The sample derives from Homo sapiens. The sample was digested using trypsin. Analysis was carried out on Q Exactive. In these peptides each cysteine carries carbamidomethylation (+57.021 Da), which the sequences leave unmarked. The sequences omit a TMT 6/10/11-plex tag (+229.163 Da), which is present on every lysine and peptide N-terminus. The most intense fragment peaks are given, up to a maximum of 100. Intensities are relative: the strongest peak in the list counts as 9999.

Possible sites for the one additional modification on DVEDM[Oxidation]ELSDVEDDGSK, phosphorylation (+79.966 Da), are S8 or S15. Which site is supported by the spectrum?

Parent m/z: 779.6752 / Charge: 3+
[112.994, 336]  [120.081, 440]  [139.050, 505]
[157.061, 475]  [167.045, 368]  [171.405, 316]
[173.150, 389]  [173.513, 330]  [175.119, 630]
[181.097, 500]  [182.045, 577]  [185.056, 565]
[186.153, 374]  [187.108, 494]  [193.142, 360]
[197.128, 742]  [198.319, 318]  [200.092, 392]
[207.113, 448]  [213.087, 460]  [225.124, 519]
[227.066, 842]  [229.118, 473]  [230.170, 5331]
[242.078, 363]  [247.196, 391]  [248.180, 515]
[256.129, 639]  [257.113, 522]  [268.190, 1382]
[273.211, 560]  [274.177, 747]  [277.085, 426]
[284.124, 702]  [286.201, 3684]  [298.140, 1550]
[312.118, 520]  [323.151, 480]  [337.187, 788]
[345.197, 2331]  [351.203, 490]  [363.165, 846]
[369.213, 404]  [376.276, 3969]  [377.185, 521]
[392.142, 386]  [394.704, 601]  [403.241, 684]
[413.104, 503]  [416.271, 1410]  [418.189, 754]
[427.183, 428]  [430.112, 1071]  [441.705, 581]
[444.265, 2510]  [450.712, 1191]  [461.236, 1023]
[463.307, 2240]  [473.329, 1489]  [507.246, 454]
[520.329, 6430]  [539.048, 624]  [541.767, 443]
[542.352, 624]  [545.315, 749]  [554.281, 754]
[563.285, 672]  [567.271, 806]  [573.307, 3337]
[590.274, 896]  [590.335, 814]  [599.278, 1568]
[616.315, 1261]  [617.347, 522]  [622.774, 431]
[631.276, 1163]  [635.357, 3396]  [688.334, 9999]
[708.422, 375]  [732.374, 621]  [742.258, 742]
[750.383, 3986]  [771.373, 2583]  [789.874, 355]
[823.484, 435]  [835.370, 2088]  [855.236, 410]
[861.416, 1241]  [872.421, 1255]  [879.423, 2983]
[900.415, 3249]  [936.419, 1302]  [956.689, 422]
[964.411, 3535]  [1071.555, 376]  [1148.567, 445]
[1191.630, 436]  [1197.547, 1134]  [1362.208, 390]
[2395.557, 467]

Agreement with y3 at 520.329, y4 at 635.357 and y5 at 750.383 is found for S8 but not for S15. Result: site S8, DVEDM[Oxidation]ELS[Phospho]DVEDDGSK.

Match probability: 99%
Ion assignments: 229.12: int. VE, 230.17: intact tag, 277.09: int. M[Oxidation]E, 345.20: b1, 376.28: y1, 416.27: a2, 444.27: b2, 463.31: y2, 520.33: y3, 545.32: a3, 573.31: b3, 617.35: y4-H2O, 635.36: y4, 688.33: b4, 732.37: y5-H2O, 750.38: y5, 771.37: b5-CH4SO, 835.37: b5, 861.42: y6-H2O, 879.42: y6, 900.42: b6-CH4SO, 936.42: a6, 964.41: b6